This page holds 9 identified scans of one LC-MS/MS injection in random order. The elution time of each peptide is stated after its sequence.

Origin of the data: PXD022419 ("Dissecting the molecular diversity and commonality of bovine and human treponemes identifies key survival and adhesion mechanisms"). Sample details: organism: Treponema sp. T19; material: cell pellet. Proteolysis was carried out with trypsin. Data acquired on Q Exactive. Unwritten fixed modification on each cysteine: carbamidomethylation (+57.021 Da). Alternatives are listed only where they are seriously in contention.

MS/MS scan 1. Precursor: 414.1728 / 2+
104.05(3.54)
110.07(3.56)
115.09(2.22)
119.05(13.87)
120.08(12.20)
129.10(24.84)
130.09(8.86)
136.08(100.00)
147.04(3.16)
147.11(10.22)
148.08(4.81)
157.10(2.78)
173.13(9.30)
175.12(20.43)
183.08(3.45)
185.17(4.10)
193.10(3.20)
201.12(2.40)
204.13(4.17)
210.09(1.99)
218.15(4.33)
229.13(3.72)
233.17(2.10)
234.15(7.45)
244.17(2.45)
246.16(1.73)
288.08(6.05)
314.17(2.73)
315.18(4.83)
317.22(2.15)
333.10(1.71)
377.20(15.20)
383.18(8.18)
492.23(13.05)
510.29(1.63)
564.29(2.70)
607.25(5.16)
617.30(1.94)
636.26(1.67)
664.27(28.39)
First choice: YGDDMAR
Probability correct: 0.99
Also possible: none close
Fragment annotation:
104.05(3.54) imm. M
110.07(3.56) unknown
115.09(2.22) unknown
119.05(13.87) unknown
120.08(12.20) unknown
129.10(24.84) unknown
130.09(8.86) unknown
136.08(100.00) imm. Y
147.04(3.16) unknown
147.11(10.22) unknown
148.08(4.81) unknown
157.10(2.78) unknown
173.13(9.30) unknown
175.12(20.43) y1
183.08(3.45) unknown
185.17(4.10) unknown
193.10(3.20) a2
201.12(2.40) unknown
204.13(4.17) unknown
210.09(1.99) unknown
218.15(4.33) unknown
229.13(3.72) y2-NH3
233.17(2.10) unknown
234.15(7.45) unknown
244.17(2.45) unknown
246.16(1.73) y2
288.08(6.05) int. GDD
314.17(2.73) unknown
315.18(4.83) unknown
317.22(2.15) unknown
333.10(1.71) unknown
377.20(15.20) y3
383.18(8.18) unknown
492.23(13.05) y4
510.29(1.63) unknown
564.29(2.70) unknown
607.25(5.16) y5
617.30(1.94) unknown
636.26(1.67) unknown
664.27(28.39) y6
tR = 21.7 min

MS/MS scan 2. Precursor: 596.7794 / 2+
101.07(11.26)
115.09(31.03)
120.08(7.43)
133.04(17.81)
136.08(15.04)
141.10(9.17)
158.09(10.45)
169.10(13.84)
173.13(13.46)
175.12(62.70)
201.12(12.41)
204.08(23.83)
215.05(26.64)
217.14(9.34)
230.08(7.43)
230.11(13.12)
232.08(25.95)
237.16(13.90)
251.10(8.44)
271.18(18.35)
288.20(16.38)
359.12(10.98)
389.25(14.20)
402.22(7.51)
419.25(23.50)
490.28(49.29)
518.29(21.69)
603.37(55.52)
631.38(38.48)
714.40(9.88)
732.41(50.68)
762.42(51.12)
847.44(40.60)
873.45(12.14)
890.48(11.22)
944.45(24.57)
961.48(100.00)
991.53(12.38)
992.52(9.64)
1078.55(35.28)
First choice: ACNDELAMLR
Probability correct: 0.99
Also possible: none close
Fragment annotation:
101.07(11.26) unknown
115.09(31.03) unknown
120.08(7.43) unknown
133.04(17.81) imm. C(cam)
136.08(15.04) unknown
141.10(9.17) unknown
158.09(10.45) y1-NH3
169.10(13.84) unknown
173.13(13.46) unknown
175.12(62.70) y1
201.12(12.41) unknown
204.08(23.83) a2
215.05(26.64) unknown
217.14(9.34) unknown
230.08(7.43) int. ND
230.11(13.12) unknown
232.08(25.95) b2
237.16(13.90) unknown
251.10(8.44) unknown
271.18(18.35) y2-NH3
288.20(16.38) y2
359.12(10.98) int. NDE
389.25(14.20) unknown
402.22(7.51) y3-NH3
419.25(23.50) y3
490.28(49.29) y4
518.29(21.69) unknown
603.37(55.52) y5
631.38(38.48) unknown
714.40(9.88) y6-H2O
732.41(50.68) y6
762.42(51.12) unknown
847.44(40.60) y7
873.45(12.14) unknown
890.48(11.22) unknown
944.45(24.57) y8-NH3
961.48(100.00) y8
991.53(12.38) unknown
992.52(9.64) unknown
1078.55(35.28) unknown
Likely interfering peptide: ISTQMIETIR (2+), giving b2 201.12, y3 389.25, y4 518.29, y5 631.38, y6 762.42, y7 890.48, y8 991.53, y9 1078.55
tR = 45.7 min

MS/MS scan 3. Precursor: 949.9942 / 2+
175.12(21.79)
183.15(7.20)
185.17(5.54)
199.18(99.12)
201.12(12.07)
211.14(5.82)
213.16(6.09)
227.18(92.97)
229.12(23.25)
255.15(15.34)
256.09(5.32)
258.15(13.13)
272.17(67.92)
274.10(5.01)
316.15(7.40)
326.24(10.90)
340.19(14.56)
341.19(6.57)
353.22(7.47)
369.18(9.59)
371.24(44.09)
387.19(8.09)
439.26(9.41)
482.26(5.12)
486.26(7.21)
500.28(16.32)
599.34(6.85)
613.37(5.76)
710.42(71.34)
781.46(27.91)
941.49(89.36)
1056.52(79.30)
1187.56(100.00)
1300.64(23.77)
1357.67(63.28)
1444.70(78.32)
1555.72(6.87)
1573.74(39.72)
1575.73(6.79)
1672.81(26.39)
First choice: LIVESGLMDCAPIEVPR
Probability correct: 0.99
Also possible: none close
Fragment annotation:
175.12(21.79) y1
183.15(7.20) int. PI-CO
185.17(5.54) int. IV-CO
199.18(99.12) a2
201.12(12.07) int. VE-CO
211.14(5.82) int. PI
213.16(6.09) int. IV
227.18(92.97) b2
229.12(23.25) int. VE
255.15(15.34) y2-NH3
256.09(5.32) int. ESG-H2O
258.15(13.13) int. SGL
272.17(67.92) y2
274.10(5.01) int. ESG
316.15(7.40) int. VES
326.24(10.90) b3
340.19(14.56) int. PIE
341.19(6.57) unknown
353.22(7.47) unknown
369.18(9.59) unknown
371.24(44.09) y3
387.19(8.09) int. ESGL
439.26(9.41) int. PIEV
482.26(5.12) unknown
486.26(7.21) unknown
500.28(16.32) y4
599.34(6.85) b6
613.37(5.76) y5
710.42(71.34) y6
781.46(27.91) y7
941.49(89.36) y8
1056.52(79.30) y9
1187.56(100.00) y10
1300.64(23.77) y11
1357.67(63.28) y12
1444.70(78.32) y13
1555.72(6.87) y14-H2O
1573.74(39.72) y14
1575.73(6.79) unknown
1672.81(26.39) y15
tR = 75.2 min

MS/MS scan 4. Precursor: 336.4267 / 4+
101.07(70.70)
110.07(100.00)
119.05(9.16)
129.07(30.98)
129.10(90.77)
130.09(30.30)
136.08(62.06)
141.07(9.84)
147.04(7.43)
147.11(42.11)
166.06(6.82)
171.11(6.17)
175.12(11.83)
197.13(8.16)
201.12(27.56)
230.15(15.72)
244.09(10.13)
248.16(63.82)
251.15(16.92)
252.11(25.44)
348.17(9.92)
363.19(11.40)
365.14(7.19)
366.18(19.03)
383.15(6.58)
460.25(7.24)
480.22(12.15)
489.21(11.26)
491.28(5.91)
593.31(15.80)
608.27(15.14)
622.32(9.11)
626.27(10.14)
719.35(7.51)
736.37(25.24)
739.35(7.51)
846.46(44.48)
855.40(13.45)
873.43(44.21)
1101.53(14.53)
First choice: LGADLHNMKDTK
Probability correct: 0.99
Also possible: none close
Fragment annotation:
101.07(70.70) unknown
110.07(100.00) imm. H
119.05(9.16) unknown
129.07(30.98) unknown
129.10(90.77) y1-H2O
130.09(30.30) y1-NH3
136.08(62.06) unknown
141.07(9.84) unknown
147.04(7.43) unknown
147.11(42.11) y1
166.06(6.82) unknown
171.11(6.17) b2
175.12(11.83) unknown
197.13(8.16) unknown
201.12(27.56) unknown
230.15(15.72) y2-H2O
244.09(10.13) int. GAD
248.16(63.82) y2
251.15(16.92) unknown
252.11(25.44) unknown
348.17(9.92) unknown
363.19(11.40) y3
365.14(7.19) unknown
366.18(19.03) int. DLH
383.15(6.58) int. HNM
460.25(7.24) unknown
480.22(12.15) int. DLHN
489.21(11.26) int. NMKD
491.28(5.91) y4
593.31(15.80) unknown
608.27(15.14) unknown
622.32(9.11) y5
626.27(10.14) unknown
719.35(7.51) y6-NH3
736.37(25.24) y6
739.35(7.51) unknown
846.46(44.48) unknown
855.40(13.45) unknown
873.43(44.21) y7
1101.53(14.53) y9
tR = 23.6 min

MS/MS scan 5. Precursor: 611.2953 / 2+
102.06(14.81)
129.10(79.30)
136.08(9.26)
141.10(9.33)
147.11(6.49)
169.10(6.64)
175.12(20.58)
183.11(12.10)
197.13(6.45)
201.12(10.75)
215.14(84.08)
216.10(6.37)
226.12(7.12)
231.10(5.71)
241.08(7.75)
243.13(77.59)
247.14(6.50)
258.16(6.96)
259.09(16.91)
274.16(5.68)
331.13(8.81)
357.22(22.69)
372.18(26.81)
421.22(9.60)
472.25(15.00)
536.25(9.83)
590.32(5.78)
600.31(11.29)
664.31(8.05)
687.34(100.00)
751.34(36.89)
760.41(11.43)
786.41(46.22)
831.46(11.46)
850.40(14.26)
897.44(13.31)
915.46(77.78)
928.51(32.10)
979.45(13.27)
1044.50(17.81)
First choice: IEEVSQDVM(ox)R
Probability correct: 0.99
Also possible: none close
Fragment annotation:
102.06(14.81) imm. E
129.10(79.30) unknown
136.08(9.26) unknown
141.10(9.33) unknown
147.11(6.49) unknown
169.10(6.64) unknown
175.12(20.58) y1
183.11(12.10) unknown
197.13(6.45) unknown
201.12(10.75) unknown
215.14(84.08) a2
216.10(6.37) unknown
226.12(7.12) unknown
231.10(5.71) unknown
241.08(7.75) unknown
243.13(77.59) b2
247.14(6.50) unknown
258.16(6.96) y2-CH4SO
259.09(16.91) unknown
274.16(5.68) unknown
331.13(8.81) int. SQD
357.22(22.69) y3-CH4SO
372.18(26.81) b3
421.22(9.60) y3
472.25(15.00) y4-CH4SO
536.25(9.83) y4
590.32(5.78) unknown
600.31(11.29) y5-CH4SO
664.31(8.05) y5
687.34(100.00) y6-CH4SO
751.34(36.89) y6
760.41(11.43) unknown
786.41(46.22) y7-CH4SO
831.46(11.46) unknown
850.40(14.26) y7
897.44(13.31) unknown
915.46(77.78) y8-CH4SO
928.51(32.10) unknown
979.45(13.27) y8
1044.50(17.81) unknown
tR = 27.6 min

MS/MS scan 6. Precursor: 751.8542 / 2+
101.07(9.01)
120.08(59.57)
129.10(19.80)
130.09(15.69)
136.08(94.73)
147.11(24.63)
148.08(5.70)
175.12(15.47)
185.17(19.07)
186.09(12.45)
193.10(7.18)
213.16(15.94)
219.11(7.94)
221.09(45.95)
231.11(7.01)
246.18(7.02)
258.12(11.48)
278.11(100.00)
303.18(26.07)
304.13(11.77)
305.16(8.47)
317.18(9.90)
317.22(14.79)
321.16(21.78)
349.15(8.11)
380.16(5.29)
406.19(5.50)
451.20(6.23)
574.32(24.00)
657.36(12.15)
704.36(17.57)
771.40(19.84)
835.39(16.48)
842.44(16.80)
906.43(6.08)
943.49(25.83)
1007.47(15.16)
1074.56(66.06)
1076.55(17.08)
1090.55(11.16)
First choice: YGGAFTANM(ox)GAEAVK
Probability correct: 0.99
Also possible: none close
Fragment annotation:
101.07(9.01) unknown
120.08(59.57) imm. F
129.10(19.80) y1-H2O
130.09(15.69) y1-NH3
136.08(94.73) imm. Y
147.11(24.63) y1
148.08(5.70) unknown
175.12(15.47) unknown
185.17(19.07) unknown
186.09(12.45) int. AN
193.10(7.18) a2
213.16(15.94) unknown
219.11(7.94) int. AF
221.09(45.95) b2
231.11(7.01) unknown
246.18(7.02) y2
258.12(11.48) unknown
278.11(100.00) b3
303.18(26.07) unknown
304.13(11.77) unknown
305.16(8.47) unknown
317.18(9.90) unknown
317.22(14.79) y3
321.16(21.78) a4
349.15(8.11) b4
380.16(5.29) unknown
406.19(5.50) unknown
451.20(6.23) unknown
574.32(24.00) y6
657.36(12.15) y7-CH4SO
704.36(17.57) unknown
771.40(19.84) unknown
835.39(16.48) y8
842.44(16.80) y9-CH4SO
906.43(6.08) y9
943.49(25.83) y10-CH4SO
1007.47(15.16) unknown
1074.56(66.06) unknown
1076.55(17.08) unknown
1090.55(11.16) unknown
tR = 35.8 min

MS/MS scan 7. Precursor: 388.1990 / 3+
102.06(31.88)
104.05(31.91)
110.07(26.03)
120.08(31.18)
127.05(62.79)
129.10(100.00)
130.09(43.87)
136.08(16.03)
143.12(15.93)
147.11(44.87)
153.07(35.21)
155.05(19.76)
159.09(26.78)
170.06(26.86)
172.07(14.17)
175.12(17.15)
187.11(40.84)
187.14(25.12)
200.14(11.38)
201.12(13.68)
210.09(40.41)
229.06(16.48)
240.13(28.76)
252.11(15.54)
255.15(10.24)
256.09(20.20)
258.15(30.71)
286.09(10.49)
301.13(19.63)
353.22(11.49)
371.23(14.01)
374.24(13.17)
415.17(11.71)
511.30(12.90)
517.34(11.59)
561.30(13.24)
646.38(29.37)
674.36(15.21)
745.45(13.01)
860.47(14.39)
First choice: GNMDVEKLEK
Probability correct: 0.99
Also possible: none close
Fragment annotation:
102.06(31.88) imm. E
104.05(31.91) imm. M
110.07(26.03) unknown
120.08(31.18) unknown
127.05(62.79) unknown
129.10(100.00) y1-H2O
130.09(43.87) y1-NH3
136.08(16.03) unknown
143.12(15.93) unknown
147.11(44.87) y1
153.07(35.21) unknown
155.05(19.76) b2-NH3
159.09(26.78) unknown
170.06(26.86) unknown
172.07(14.17) b2
175.12(17.15) unknown
187.11(40.84) unknown
187.14(25.12) unknown
200.14(11.38) unknown
201.12(13.68) unknown
210.09(40.41) unknown
229.06(16.48) unknown
240.13(28.76) unknown
252.11(15.54) unknown
255.15(10.24) unknown
256.09(20.20) unknown
258.15(30.71) y2-H2O
286.09(10.49) b3-NH3
301.13(19.63) unknown
353.22(11.49) unknown
371.23(14.01) y3-H2O
374.24(13.17) unknown
415.17(11.71) unknown
511.30(12.90) unknown
517.34(11.59) y4
561.30(13.24) unknown
646.38(29.37) y5
674.36(15.21) unknown
745.45(13.01) y6
860.47(14.39) y7
tR = 28.0 min

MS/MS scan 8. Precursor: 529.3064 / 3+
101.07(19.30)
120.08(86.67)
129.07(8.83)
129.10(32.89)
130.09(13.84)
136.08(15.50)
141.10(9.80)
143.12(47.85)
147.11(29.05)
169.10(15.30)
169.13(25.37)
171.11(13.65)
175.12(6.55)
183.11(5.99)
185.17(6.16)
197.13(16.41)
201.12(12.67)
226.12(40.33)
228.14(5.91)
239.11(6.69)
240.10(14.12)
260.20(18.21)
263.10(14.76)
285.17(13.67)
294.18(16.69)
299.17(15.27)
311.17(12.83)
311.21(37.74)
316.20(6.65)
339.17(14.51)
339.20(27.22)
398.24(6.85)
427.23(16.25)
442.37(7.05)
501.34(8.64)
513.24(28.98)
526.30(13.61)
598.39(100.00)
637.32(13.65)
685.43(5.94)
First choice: AVQQVFDLSPAGIIK
Probability correct: 0.99
Also possible: none close
Fragment annotation:
101.07(19.30) imm. Q
120.08(86.67) imm. F
129.07(8.83) int. AG
129.10(32.89) y1-H2O
130.09(13.84) y1-NH3
136.08(15.50) unknown
141.10(9.80) int. PA-CO
143.12(47.85) a2
147.11(29.05) y1
169.10(15.30) int. PA
169.13(25.37) unknown
171.11(13.65) b2
175.12(6.55) unknown
183.11(5.99) int. LS-H2O
185.17(6.16) unknown
197.13(16.41) unknown
201.12(12.67) int. LS
226.12(40.33) int. PAG
228.14(5.91) int. VQ
239.11(6.69) unknown
240.10(14.12) unknown
260.20(18.21) y2
263.10(14.76) int. FD
285.17(13.67) unknown
294.18(16.69) unknown
299.17(15.27) b3
311.17(12.83) unknown
311.21(37.74) unknown
316.20(6.65) unknown
339.17(14.51) unknown
339.20(27.22) int. PAGI
398.24(6.85) unknown
427.23(16.25) b4
442.37(7.05) unknown
501.34(8.64) y5
513.24(28.98) unknown
526.30(13.61) b5
598.39(100.00) y6
637.32(13.65) unknown
685.43(5.94) y7
tR = 78.1 min

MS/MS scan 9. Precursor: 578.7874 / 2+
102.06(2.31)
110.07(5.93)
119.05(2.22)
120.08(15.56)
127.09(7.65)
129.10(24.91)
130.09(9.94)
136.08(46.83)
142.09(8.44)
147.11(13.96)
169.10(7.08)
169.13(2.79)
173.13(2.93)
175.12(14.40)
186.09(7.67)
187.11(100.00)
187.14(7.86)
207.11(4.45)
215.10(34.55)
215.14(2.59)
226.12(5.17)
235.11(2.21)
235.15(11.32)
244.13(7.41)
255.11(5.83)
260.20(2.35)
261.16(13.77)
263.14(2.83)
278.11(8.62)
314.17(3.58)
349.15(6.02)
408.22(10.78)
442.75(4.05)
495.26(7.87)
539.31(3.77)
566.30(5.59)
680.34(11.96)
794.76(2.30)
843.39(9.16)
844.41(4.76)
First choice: DVVYNASFNK
Probability correct: 0.99
Also possible: none close
Fragment annotation:
102.06(2.31) unknown
110.07(5.93) unknown
119.05(2.22) unknown
120.08(15.56) imm. F
127.09(7.65) unknown
129.10(24.91) y1-H2O
130.09(9.94) y1-NH3
136.08(46.83) imm. Y
142.09(8.44) unknown
147.11(13.96) y1
169.10(7.08) unknown
169.13(2.79) unknown
173.13(2.93) unknown
175.12(14.40) unknown
186.09(7.67) int. NA
187.11(100.00) a2
187.14(7.86) unknown
207.11(4.45) int. SF-CO
215.10(34.55) b2
215.14(2.59) unknown
226.12(5.17) unknown
235.11(2.21) int. SF
235.15(11.32) int. VY-CO
244.13(7.41) y2-NH3
255.11(5.83) unknown
260.20(2.35) unknown
261.16(13.77) y2
263.14(2.83) int. VY
278.11(8.62) int. YN
314.17(3.58) b3
349.15(6.02) int. YNA
408.22(10.78) y3
442.75(4.05) unknown
495.26(7.87) y4
539.31(3.77) unknown
566.30(5.59) y5
680.34(11.96) y6
794.76(2.30) unknown
843.39(9.16) y7
844.41(4.76) unknown
tR = 39.1 min